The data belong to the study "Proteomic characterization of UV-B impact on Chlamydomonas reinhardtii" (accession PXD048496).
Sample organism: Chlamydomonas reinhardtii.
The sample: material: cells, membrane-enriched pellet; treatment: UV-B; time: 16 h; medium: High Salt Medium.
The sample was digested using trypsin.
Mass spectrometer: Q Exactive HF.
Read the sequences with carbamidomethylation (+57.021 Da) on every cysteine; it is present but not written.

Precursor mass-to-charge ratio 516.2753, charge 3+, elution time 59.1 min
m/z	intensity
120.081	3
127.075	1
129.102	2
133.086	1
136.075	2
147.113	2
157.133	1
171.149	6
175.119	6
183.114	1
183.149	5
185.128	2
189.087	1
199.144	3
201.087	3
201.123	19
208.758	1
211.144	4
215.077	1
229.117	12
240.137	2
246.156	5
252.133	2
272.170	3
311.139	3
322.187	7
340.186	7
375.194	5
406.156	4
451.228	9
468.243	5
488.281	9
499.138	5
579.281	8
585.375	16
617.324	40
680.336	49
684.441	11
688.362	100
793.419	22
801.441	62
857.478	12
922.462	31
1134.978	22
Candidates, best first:
1. VVSEPLELTQEFR (prob. 99%)
PTMs: none
Formula: C69H111N17O23
Calculated monoisotopic mass: 1545.8039 Da
Bonds covered: 7 of 12
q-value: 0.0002
Fragment annotation: 120.081 = imm. F; 171.149 = a2; 175.119 = y1; 199.144 = b2; 322.187 = y2; 340.186 = int EPL; 451.228 = y3; 680.336 = y5; 793.419 = y6; 922.462 = y7